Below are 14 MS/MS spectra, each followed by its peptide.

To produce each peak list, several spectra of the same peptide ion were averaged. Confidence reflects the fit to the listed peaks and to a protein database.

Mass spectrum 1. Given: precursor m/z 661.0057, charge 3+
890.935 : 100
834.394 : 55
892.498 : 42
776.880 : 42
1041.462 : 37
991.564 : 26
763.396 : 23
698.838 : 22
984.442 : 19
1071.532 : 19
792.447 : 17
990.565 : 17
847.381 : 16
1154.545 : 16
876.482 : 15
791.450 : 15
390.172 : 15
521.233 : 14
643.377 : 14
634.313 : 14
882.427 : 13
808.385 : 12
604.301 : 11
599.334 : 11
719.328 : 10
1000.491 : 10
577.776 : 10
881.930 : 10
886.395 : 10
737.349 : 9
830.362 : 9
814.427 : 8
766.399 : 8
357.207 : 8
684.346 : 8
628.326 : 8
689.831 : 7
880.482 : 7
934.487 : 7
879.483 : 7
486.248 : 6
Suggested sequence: TVLDGVELLGHQDTLYAH
Confidence: 99%
Marked peaks:
y16++ 890.94
y15++ 834.39
y14++ 776.88
y9+ 1041.46
y12++ 698.84
y8+ 984.44
y7+ 847.38
y10+ 1154.55
y3+ 390.17
y9++ 521.23
y11++ 634.31
y16-NH3++ 882.43
y5+ 604.30
y6+ 719.33
y10++ 577.78
y16-H2O++ 881.93
y7-NH3+ 830.36
y12-H2O++ 689.83
b5+ 486.25

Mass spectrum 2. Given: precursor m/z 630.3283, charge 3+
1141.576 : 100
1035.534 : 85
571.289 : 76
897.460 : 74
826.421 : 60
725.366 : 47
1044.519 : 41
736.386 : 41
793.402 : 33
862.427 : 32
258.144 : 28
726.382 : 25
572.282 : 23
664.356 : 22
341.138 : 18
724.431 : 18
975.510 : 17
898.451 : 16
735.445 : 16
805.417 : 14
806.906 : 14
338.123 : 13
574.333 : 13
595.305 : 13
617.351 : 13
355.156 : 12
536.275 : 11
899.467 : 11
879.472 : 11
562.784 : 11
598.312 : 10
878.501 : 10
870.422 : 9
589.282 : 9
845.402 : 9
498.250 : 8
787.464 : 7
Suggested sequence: YLGDVSIPFATGAVWHR
Confidence: 90%
Marked peaks:
y10+ 1141.58
y10++ 571.29
y8+ 897.46
y7+ 826.42
y6+ 725.37
y9+ 1044.52
y8+ iso1 898.45
y15++ 806.91
y8+ iso2 899.47
y10-NH3++ 562.78
y3+ 498.25

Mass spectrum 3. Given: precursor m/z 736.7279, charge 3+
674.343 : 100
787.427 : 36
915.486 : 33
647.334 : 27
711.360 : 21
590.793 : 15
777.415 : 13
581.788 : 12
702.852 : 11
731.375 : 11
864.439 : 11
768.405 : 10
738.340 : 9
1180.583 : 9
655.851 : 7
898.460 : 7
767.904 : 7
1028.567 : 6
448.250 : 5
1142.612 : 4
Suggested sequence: VLEQHGLSTTNLQIPEAMVK
Confidence: 90%
Marked peaks:
y6+ 674.34
y7+ 787.43
y8+ 915.49
b12++ 647.33
b13++ 711.36
b11++ 590.79
b7+ 777.42
b11-H2O++ 581.79
b13-NH3++ 702.85
b8+ 864.44
b14++ iso1 768.41
b11+ 1180.58
y8-NH3+ 898.46
b14++ 767.90
y9+ 1028.57
y4+ 448.25
y10+ 1142.61

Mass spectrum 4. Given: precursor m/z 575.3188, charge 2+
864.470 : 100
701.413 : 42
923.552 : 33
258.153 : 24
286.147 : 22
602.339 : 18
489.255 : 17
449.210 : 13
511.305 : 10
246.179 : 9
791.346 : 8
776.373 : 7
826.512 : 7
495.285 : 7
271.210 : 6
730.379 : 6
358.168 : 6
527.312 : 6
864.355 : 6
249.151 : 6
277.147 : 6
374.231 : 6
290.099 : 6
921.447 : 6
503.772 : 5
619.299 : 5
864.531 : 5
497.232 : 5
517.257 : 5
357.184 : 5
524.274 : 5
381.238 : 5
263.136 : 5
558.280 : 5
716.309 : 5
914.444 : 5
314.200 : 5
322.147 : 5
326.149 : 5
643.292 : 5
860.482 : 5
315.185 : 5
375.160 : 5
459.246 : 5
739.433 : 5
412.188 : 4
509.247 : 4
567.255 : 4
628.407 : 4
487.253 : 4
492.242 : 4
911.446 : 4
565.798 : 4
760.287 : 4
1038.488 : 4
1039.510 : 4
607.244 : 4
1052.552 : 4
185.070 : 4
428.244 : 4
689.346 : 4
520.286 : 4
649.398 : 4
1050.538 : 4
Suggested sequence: VWYVIDQVK
Confidence: 99%
Marked peaks:
y7+ 864.47
y6+ 701.41
a2+ 258.15
b2+ 286.15
y5+ 602.34
y4+ 489.26
b3+ 449.21
y2+ 246.18
b6+ 776.37
y3+ 374.23
y8-NH3++ 517.26
int. YV 263.14
y8+ 1050.54

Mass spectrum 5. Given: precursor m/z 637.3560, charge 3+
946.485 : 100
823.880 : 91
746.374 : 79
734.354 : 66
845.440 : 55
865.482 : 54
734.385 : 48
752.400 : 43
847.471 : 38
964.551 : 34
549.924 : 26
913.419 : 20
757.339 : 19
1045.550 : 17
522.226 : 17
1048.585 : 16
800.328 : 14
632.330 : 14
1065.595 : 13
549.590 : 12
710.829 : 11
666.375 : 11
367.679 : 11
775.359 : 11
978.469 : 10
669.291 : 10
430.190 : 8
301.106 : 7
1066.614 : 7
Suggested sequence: VLHPFASLVTVNDAIWK
Confidence: 90%
Marked peaks:
y8+ 946.49
y6+ 746.37
y7+ 845.44
b8+ 865.48
b7-H2O+ 734.39
b7+ 752.40
b8-H2O+ 847.47
b9+ 964.55
y9+ 1045.55
y5+ 632.33
b10+ 1065.60
int. TVND 430.19
int. NDA 301.11
b10+ iso1 1066.61

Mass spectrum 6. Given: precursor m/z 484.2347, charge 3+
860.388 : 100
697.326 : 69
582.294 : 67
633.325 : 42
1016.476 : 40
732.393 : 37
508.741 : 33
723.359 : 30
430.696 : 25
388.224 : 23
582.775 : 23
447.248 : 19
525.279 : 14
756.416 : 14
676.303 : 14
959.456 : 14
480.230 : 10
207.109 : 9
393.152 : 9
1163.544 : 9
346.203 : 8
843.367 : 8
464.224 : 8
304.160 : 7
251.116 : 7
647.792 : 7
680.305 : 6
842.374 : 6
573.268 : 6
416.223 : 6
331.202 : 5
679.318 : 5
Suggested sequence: VGMFGVYDGHGGVR
Confidence: 99%
Marked peaks:
y8+ 860.39
y7+ 697.33
y10+ 1016.48
y10++ 508.74
y8++ 430.70
y4+ 388.22
y5+ 525.28
y13++ 676.30
y9+ 959.46
y9++ 480.23
int. GMFG 393.15
y11+ 1163.54
y8-NH3+ 843.37
int. FGV 304.16
y12++ 647.79
y7-NH3+ 680.31
y8-H2O+ 842.37
y3+ 331.20
y7-H2O+ 679.32

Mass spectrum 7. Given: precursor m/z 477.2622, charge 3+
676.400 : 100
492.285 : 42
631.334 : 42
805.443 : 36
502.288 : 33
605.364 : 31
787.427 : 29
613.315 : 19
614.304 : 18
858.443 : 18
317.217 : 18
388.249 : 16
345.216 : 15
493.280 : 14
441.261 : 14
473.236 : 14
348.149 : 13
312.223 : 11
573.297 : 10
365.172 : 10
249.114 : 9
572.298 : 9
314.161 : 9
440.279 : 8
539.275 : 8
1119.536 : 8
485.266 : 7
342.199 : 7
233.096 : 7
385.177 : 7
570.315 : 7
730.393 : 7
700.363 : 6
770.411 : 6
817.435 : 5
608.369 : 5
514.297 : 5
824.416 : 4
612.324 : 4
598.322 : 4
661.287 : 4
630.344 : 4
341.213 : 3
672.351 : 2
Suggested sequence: VVLEMAGVENALGK
Confidence: 99%
Marked peaks:
y6+ 631.33
y5+ 502.29
y8+ 787.43
y6-H2O+ 613.32
y6-NH3+ 614.30
y9+ 858.44
y3+ 317.22
y4+ 388.25
b4+ 441.26
int. VLEM 473.24
b3+ 312.22
b5+ 572.30
y5-NH3+ 485.27
int. VLE 342.20
y7+ 730.39
b7+ 700.36
y8-NH3+ 770.41

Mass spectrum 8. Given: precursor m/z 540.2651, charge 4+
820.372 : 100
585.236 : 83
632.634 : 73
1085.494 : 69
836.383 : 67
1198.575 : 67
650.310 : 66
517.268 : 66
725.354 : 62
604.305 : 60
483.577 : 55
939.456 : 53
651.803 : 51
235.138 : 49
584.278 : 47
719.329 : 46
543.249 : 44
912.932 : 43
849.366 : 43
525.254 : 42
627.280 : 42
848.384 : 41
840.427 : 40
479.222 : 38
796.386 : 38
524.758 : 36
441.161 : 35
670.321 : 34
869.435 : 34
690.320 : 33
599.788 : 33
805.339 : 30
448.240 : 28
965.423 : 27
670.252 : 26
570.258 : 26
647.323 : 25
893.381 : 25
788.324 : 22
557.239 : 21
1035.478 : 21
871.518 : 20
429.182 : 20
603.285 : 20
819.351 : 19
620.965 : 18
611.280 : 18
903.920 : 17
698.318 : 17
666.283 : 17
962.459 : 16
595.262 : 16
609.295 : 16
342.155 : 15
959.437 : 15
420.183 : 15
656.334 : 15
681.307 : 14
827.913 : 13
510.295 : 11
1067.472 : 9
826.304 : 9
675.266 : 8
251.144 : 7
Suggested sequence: YVAGN[Deamidated]GFHIIGAHTDSPC[Carbamidomethyl]LK
Confidence: 99%
Marked peaks:
y7+ 820.37
y18+++ 632.63
y10+ 1085.49
y11+ 1198.58
y4+ 517.27
y5+ 604.31
y13+++ 483.58
a2+ 235.14
y6+ 719.33
y10++ 543.25
y17++ 912.93
y8++ 479.22
int. HTDS 441.16
y11++ 599.79
y12-H2O++ 647.32
y17-H2O++ 903.92
int. GFH 342.16
y12++ 656.33
y10-H2O+ 1067.47

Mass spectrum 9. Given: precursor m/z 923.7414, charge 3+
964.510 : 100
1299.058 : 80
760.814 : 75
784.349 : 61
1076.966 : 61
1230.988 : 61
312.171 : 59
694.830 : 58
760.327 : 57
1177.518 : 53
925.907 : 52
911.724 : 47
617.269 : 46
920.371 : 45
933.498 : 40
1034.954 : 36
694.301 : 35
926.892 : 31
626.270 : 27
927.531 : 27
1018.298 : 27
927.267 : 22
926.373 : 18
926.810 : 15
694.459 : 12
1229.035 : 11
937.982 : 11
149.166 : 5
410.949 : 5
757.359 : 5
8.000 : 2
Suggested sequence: VDTTEASTDHTSHHHDTIVDEEHR
Confidence: 90%
Marked peaks:
y6+ 784.35
y18++ 1076.97
y2+ 312.17
b14++ 760.33
b6+ 617.27
b9+ 920.37
y11++ 694.30

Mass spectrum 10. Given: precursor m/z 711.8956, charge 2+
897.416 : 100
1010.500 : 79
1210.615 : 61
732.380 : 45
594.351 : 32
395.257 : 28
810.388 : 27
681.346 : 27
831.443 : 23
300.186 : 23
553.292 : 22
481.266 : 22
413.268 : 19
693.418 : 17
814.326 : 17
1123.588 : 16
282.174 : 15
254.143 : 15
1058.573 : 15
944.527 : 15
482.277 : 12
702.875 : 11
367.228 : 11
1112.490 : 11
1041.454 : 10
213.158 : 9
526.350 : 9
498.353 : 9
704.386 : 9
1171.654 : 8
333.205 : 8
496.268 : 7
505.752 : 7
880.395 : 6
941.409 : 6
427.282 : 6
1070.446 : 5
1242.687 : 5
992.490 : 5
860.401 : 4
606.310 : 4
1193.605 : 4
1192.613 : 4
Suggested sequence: VISILSEQGYVSK
Confidence: 99%
Marked peaks:
y8+ 897.42
y9+ 1010.50
y11+ 1210.62
b4-H2O+ 395.26
y7+ 810.39
y6+ 681.35
b3+ 300.19
y5+ 553.29
b4+ 413.27
y10+ 1123.59
b3-H2O+ 282.17
prec-H2O++ 702.88
b2+ 213.16
b5+ 526.35
a5+ 498.35
y3+ 333.21
y4+ 496.27
y9++ 505.75
y8-NH3+ 880.40
int. ISIL 427.28
y9-H2O+ 992.49
y11-NH3+ 1193.61
y11-H2O+ 1192.61

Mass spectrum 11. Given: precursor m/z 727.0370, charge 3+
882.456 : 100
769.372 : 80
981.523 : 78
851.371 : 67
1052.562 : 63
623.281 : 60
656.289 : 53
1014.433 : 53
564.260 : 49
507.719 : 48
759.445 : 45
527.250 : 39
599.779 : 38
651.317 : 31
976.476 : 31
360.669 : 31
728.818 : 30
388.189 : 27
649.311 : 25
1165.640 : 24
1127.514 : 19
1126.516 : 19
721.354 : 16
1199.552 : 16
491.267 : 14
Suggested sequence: VQHGSNPMYLAVLIEHENK
Confidence: 99%
Marked peaks:
y7+ 882.46
y6+ 769.37
y8+ 981.52
b8+ 851.37
y9+ 1052.56
b6+ 623.28
y5+ 656.29
b9+ 1014.43
b10++ 564.26
b9++ 507.72
y4+ 527.25
b11++ 599.78
y17+++ 651.32
y17++ 976.48
b7++ 360.67
b12++ 649.31
y10+ 1165.64
b10+ 1127.51
prec-NH3+++ 721.35
y8++ 491.27

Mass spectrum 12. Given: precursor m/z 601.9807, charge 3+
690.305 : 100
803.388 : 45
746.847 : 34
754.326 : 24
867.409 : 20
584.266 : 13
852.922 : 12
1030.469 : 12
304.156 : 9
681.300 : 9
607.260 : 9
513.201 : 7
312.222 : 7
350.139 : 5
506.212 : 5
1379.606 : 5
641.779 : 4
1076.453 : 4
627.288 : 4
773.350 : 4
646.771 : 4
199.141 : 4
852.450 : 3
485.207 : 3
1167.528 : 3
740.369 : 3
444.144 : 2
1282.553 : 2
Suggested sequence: VVIIPDHYIFTSDER
Confidence: 99%
Marked peaks:
y11++ 690.31
y13++ 803.39
y12++ 746.85
y6+ 754.33
y7+ 867.41
y9++ 584.27
y14++ 852.92
y8+ 1030.47
y2+ 304.16
y11-H2O++ 681.30
y5+ 607.26
int. PDHY 513.20
b3+ 312.22
int. PDH 350.14
y4+ 506.21
y11+ 1379.61
y10++ 641.78
int. PDHYIF 773.35
b2+ 199.14
y9+ 1167.53
y10+ 1282.55

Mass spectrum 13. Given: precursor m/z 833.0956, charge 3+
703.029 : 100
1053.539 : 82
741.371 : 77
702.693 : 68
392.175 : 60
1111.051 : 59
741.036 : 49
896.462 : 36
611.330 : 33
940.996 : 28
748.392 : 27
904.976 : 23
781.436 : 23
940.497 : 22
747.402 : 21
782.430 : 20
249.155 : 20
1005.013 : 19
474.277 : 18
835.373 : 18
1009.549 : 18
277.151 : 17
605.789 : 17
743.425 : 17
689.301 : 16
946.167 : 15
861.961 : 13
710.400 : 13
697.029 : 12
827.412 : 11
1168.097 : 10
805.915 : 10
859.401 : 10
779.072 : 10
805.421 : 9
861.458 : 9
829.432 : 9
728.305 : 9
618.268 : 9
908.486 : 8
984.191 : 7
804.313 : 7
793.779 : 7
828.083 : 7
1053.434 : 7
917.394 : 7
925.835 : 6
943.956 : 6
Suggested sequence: YLDPEASLDKDQLLDAVHWIR
Confidence: 99%
Marked peaks:
y18+++ iso1 703.03
y18++ 1053.54
y19+++ iso1 741.37
y18+++ 702.69
b3+ 392.18
y19++ 1111.05
y19+++ 741.04
y7+ 896.46
y4+ 611.33
y16++ iso1 941.00
y15++ 904.98
y6+ 781.44
y16++ 940.50
y12++ 747.40
y6+ iso1 782.43
a2+ 249.16
y17++ 1005.01
y3+ 474.28
y8+ 1009.55
b2+ 277.15
b6+ 689.30
y14++ iso1 861.96
y5+ 710.40
prec-NH3+++ 827.41
y14++ 861.46
b5+ 618.27
b17++ 943.96

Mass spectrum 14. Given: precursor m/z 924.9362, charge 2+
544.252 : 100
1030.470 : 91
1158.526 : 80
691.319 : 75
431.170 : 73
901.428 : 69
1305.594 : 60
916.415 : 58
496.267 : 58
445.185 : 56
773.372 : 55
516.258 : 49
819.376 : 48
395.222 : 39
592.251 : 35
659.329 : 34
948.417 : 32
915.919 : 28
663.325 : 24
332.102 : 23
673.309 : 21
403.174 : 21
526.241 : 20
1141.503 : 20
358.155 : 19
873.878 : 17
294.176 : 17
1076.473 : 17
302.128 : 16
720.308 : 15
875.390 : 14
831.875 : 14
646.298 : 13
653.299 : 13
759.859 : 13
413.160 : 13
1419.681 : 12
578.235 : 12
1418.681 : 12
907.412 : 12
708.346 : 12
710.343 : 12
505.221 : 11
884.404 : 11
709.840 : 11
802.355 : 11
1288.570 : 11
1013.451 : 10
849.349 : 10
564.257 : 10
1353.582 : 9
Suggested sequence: VSDELFQEQNYTTFK
Confidence: 99%
Marked peaks:
b5+ 544.25
y8+ 1030.47
y9+ 1158.53
b6+ 691.32
b4+ 431.17
y7+ 901.43
y10+ 1305.59
prec-NH3++ 916.42
y4+ 496.27
int. SDEL 445.19
y6+ 773.37
a5+ 516.26
b7+ 819.38
y3+ 395.22
y5+ 659.33
b8+ 948.42
prec-H2O++ 915.92
a6+ 663.33
int. SDE 332.10
b6-H2O+ 673.31
a4+ 403.17
b5-H2O+ 526.24
y9-NH3+ 1141.50
int. DEL 358.16
y2+ 294.18
b9+ 1076.47
b3+ 302.13
y14++ 875.39
y13++ 831.88
y10++ 653.30
b4-H2O+ 413.16
y11+ iso1 1419.68
y11+ 1418.68
y11++ iso1 710.34
int. DELF 505.22
y7-NH3+ 884.40
y11++ 709.84
b7-NH3+ 802.36
y10-NH3+ 1288.57
y8-NH3+ 1013.45
b11+ 1353.58

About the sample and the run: Source species: Zea mays. Fragmentation: CID.